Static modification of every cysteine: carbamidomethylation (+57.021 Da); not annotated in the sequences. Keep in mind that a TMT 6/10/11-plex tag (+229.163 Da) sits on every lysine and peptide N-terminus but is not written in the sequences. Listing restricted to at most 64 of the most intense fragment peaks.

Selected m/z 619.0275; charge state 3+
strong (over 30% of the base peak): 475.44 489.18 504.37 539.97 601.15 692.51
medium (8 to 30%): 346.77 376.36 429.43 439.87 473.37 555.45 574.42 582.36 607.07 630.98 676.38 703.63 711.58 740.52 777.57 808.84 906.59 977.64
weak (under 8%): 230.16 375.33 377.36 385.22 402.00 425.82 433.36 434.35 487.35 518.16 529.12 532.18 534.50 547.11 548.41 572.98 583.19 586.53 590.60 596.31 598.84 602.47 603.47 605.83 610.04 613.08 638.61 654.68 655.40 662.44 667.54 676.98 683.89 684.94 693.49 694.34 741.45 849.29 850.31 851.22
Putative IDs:
1. LLVHWAECLQK	99%
PTMs: only the fixed ones | Formula: C80[13C]8H141N19[15N]2O20S | Calculated mass: 1854.0592 Da | Mass error: +0.8 ppm | Share of listed intensity explained: 52% | Peptide ends: one end was not made by the enzyme | Residues the ladder does not order: L1-V3, C8-L9
Assignments:
346.77,b(4)++
376.36,y(1)
377.36,y(1) iso1
439.87,b(5)++
475.44,b(6)++
487.35,y(2)-NH3
489.18,y(6)++
504.37,y(2)
539.97,b(7)++
555.45,b(3)
582.36,y(7)++
676.38,b(9)++
692.51,b(4)
693.49,b(4) iso1
740.52,b(10)++
777.57,y(4)
906.59,y(5)
977.64,y(6)

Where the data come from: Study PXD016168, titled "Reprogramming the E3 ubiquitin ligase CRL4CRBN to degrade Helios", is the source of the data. The biological source of the sample is Homo sapiens. Digested with trypsin. Spectra from Orbitrap Fusion Lumos, fragmentation method CID. The fragment scans are low resolution (about ±0.5 m/z).